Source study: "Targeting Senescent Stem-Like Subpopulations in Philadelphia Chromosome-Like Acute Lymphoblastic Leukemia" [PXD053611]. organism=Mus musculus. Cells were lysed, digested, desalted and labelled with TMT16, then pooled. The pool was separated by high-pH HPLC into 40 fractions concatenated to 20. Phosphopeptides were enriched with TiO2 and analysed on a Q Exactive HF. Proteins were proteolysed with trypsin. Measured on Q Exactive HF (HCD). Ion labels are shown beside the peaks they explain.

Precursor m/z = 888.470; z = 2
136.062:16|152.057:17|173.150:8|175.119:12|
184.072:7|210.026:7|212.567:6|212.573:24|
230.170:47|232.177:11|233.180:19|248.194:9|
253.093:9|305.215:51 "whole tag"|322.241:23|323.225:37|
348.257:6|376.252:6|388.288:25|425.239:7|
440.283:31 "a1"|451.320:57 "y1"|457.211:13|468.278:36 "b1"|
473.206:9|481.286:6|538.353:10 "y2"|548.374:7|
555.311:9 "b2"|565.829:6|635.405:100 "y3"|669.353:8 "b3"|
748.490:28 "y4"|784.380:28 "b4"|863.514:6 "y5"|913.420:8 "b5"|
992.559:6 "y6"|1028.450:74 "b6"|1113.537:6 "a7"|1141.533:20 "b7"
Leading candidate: (+304.21)-YSNDEDLPSK(+304.21)
Confidence in the match: 99%
Modifications: a TMTpro tag on the N-terminus and a TMTpro tag on K10
Monoisotopic mass: 1774.9234 Da
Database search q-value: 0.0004
Order not shown by the fragments: none